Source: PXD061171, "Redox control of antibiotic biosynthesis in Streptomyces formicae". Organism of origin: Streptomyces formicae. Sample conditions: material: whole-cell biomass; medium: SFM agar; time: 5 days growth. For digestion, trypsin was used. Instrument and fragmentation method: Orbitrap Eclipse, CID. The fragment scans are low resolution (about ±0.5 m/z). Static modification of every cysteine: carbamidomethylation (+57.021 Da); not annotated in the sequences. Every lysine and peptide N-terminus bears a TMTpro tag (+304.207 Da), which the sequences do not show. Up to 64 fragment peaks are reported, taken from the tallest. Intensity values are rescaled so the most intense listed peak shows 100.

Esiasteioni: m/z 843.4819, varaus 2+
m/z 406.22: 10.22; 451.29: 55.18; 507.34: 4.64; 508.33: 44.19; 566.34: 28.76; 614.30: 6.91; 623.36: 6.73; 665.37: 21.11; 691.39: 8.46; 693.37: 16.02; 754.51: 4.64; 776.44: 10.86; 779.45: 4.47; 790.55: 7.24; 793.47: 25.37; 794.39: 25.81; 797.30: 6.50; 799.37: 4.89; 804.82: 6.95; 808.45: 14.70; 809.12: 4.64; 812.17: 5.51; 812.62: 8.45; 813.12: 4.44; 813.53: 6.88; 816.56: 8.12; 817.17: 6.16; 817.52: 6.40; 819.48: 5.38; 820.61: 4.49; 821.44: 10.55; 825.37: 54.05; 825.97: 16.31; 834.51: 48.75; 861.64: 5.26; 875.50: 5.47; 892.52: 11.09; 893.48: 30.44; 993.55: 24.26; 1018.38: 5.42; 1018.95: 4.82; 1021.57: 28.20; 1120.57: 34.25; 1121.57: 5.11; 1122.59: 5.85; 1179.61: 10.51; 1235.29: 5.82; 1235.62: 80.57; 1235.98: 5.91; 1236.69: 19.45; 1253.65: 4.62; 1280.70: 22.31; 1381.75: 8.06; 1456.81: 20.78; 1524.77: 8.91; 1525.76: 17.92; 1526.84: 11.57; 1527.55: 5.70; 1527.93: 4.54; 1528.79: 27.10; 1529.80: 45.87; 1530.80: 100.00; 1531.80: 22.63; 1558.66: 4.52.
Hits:
1) TTGETVQVDK, secure, 99%
Modified residues: only the fixed ones
Theoretical neutral mass: 1684.9493 Da
Mass error: -0.0 ppm
Matched intensity: 46%
Source protein: Uncharacterized protein (KY5_5699, A0A291QGR9)
Location: 224-233
Protein's organism: Streptomyces formicae
Observed mass: 1684.949 Da
Order taken from the database: none
Ions assigned: 406.22 = b1, 451.29 = y1, 507.34 = b2, 566.34 = y2, 665.37 = y3, 693.37 = b4, 776.44 = b5-H2O or y4-NH3, 793.47 = y4, 794.39 = b5, 834.51 = p-H2O^2+, 892.52 = y5, 893.48 = b6, 993.55 = y6, 1021.57 = b7, 1120.57 = b8, 1121.57 = b8 isotope, 1122.59 = y7, 1179.61 = y8, 1235.62 = b9, 1280.70 = y9